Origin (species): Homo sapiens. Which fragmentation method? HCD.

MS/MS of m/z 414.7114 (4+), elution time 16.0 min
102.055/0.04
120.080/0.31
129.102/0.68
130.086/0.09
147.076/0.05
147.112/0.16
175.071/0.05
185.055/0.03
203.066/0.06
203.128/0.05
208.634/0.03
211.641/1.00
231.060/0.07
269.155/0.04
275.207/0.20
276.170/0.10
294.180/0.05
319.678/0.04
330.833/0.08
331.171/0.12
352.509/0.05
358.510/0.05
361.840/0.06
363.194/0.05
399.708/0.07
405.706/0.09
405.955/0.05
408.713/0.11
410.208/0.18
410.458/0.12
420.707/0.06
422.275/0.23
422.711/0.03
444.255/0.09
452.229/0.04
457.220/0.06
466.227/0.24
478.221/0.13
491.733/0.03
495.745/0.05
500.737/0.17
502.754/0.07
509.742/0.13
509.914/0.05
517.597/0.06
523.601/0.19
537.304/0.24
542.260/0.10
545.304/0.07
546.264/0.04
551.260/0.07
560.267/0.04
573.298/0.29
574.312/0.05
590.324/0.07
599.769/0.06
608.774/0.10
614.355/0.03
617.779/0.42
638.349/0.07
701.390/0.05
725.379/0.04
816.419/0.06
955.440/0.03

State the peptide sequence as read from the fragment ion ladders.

The precursor is at m/z 414.7114, its charge is 4+, and its neutral mass is 1654.816 Da.

y series from the C-terminal end, starting value H2O + H+ (19.018):
y1 147.112: +128.094 = K
y2 275.207: +128.095 = K
y3 422.275: +147.068 = F
y4 537.304: +115.029 = D
y5 638.349: +101.045 = T
y6 725.379: +87.030 = S
y8 955.440: +230.061 = tentatively D + D
From the last y ion to the whole peptide (MH+): 700.38 = a gap (residues unknown)

Take a proton (1.007) as the start and read the b series from the N-terminus:
b2 175.071: +174.064 = tentatively S + S
b3 331.171: +156.100 = R
b4 444.255: +113.084 = L/I
b5 573.298: +129.043 = E
b6 701.390: +128.092 = K
b7 816.419: +115.029 = D

b 816.419 plus y 725.379 differs from the neutral mass plus two protons by 115.03 = D

These steps get as far as <174.064>RLEKDDSTDFKK, leaving the gaps open. L is written for L/I.

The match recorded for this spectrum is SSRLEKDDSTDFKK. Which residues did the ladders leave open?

SS accounts for the 174.064 gap (calc. 174.064).
Calculated mass 1654.816 Da; observed 1654.816 Da.

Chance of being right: 0.99
Annotation: E immonium = 102.055, F immonium = 120.080, y1-H2O = 129.102, y1-NH3 = 130.086, a2 = 147.076, y1 = 147.112, b2 = 175.071, int. DS-H2O = 185.055, int. DS = 203.066, y3-NH3++ = 203.128, y3++ = 211.641, int. DD = 231.060, y4++ = 269.155, y2 = 275.207, int. FK = 276.170, y5++ = 319.678, b3 = 331.171, y6++ = 363.194, b7-H2O++ = 399.708, b7++ = 408.713, p-H2O++++ = 410.208, p-NH3++++ = 410.458, y7++ = 420.707, y3 = 422.275, b4 = 444.255, b8-H2O++ = 457.220, b8++ = 466.227, y8++ = 478.221, b9-H2O++ = 500.737, b9++ = 509.742, y13+++ = 523.601, y4 = 537.304, a5 = 545.304, b10-H2O++ = 551.260, b10++ = 560.267, b5 = 573.298, b11-H2O++ = 608.774, b11++ = 617.779, y5 = 638.349, b6 = 701.390, y6 = 725.379, b7 = 816.419, y8 = 955.440